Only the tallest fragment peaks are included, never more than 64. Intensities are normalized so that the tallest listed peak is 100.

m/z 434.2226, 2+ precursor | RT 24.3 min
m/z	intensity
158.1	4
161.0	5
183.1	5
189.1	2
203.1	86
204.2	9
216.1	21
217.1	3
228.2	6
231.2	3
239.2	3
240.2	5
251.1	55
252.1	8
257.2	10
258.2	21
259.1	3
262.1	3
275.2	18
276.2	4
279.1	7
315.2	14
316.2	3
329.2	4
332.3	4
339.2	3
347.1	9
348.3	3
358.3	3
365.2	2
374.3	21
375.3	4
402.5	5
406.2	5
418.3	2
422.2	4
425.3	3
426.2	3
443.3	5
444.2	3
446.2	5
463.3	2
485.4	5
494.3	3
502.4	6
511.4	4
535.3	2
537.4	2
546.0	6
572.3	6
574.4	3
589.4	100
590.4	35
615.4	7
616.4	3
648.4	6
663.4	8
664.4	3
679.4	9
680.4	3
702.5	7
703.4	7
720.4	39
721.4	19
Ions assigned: y2 275.2, y3 374.3, y4 502.4, y5 589.4, y6 720.4, b2 279.1, b4 494.3, y2-18 257.2, y2-17 258.2, y5-17 572.3, y6-18 702.5, a2 251.1, y3+i 375.3, y5+i 590.4
Top hit: FMSQVQK
Conf.: very high, 99%
Chemical formula: C38H62N10O11S
Precursor mass error: -1.6 ppm
Bond coverage: 5 of 6
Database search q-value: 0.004
Neutral mass: 866.431 Da

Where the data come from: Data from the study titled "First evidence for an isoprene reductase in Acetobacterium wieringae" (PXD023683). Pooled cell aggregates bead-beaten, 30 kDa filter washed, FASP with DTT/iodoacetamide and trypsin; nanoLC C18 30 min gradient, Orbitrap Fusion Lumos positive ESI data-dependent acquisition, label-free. The sample: organism: enrichment culture (Acetobacterium wieringae and Comamonas sp.); material: cells; medium: H2/bicarbonate minimal medium; treatment: isoprene; time: 10 days. Digestion of the proteins employed trypsin. Fragmentation by HCD; spectra measured on Orbitrap Fusion Lumos. Fragments were measured at unit resolution, so match them within 0.5 m/z.